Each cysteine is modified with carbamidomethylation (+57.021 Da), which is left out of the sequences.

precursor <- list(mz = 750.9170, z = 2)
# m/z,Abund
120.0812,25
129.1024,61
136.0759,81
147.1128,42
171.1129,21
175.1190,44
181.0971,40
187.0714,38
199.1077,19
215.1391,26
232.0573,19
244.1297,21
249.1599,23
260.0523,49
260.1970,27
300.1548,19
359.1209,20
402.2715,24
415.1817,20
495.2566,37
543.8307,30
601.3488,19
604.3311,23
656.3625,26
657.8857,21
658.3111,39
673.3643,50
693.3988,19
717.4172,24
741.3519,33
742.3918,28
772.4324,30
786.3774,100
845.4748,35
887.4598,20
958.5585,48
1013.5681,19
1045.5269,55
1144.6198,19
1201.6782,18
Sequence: DALDKLQLSDAALK
Estimated confidence: firm
Next best: none close
Modified residues: none
Elemental formula: C65H113N17O23
Share of listed intensity explained: 38%
Bonds covered: 11 of 13
Measured neutral mass: 1499.819 Da
Order not shown by the fragments: S9-D10
Ions assigned:
129.10,y1-H2O
958.56,y9
147.11,y1
187.07,b2
845.47,y8
543.83,y10^2
260.20,y2
656.36,b6
402.27,y4
717.42,y7
604.33,y6
657.89,y12^2
415.18,b4
693.40,y13^2
300.15,b3
601.35,y11^2
1201.68,y11

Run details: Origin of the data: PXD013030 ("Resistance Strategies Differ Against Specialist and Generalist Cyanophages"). Sample details: organism: Synechococcus; treatment: cyanophage infection. The proteins were cleaved with trypsin. Run on Q Exactive, fragmented with HCD.